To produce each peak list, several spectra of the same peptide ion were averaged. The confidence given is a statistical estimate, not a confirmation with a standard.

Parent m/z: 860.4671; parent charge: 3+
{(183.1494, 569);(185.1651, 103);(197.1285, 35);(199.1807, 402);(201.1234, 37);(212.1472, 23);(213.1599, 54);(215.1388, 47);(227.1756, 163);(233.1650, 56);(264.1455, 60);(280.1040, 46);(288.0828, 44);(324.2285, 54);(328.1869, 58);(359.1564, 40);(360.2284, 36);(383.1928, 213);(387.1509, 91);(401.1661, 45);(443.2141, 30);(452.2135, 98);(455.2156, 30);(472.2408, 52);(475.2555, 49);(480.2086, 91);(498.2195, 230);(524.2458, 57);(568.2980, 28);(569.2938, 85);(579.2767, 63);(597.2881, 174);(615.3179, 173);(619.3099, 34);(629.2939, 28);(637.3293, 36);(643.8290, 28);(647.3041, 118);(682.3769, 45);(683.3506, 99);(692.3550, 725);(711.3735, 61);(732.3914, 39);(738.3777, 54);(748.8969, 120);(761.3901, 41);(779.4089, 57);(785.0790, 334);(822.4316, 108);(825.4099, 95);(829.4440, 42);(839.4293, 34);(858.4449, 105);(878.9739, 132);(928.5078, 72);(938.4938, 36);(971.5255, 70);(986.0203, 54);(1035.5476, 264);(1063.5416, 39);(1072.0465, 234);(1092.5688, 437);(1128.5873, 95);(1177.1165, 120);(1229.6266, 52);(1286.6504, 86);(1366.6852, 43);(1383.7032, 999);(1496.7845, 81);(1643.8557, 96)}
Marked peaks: 1383.70 y13, 692.36 y13^2+, 1092.57 y10, 199.18 a2, 785.08 y22^3+, 1035.55 y9, 1072.05 y20^2+, 498.22 int(PLGDD), 383.19 int(PLGD), 597.29 int(PLGDDV), 615.32 y11^2+, 227.18 b2, 878.97 y16^2+, 1177.12 y22^2+, 748.90 y14^2+, 822.43 y15^2+, 185.17 int(VI-28), 683.35 y13-18^2+, 1643.86 y15, 825.41 y7, 1128.59 y21^2+, 387.15 int(GDDV), 1286.65 y12, 1496.78 y14, 928.51 y17^2+, 328.19 int(DVI), 524.25 y4, 738.38 y6, 986.02 y18^2+, 324.23 b3, 213.16 int(VI), 1229.63 y11, 475.26 int(DVIF), 215.14 int(TL), 401.17 int(LGDD), 288.08 int(GDD), 1366.69 y13-17, 1063.54 y20-17^2+, 201.12 int(LS), 938.49 y8, 360.23 int(VIF), 637.33 y5, 197.13 int(TL-18), 443.21 int(DDVI), 643.83 y12^2+
Candidate: LLPLGDDVIFIPGHGPLSTLGYER
Estimated confidence: 99%
Elemental formula: C120H187N29O34
Monoisotopic mass: 2578.3795 Da
Bonds covered: 18 of 23
Protein: Hydroxyacylglutathione hydrolase GloC (gloC, P75849)
Order not shown by the fragments: G5-D6, G21-R24

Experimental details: The sample under study is from Escherichia coli. Fragmentation = HCD.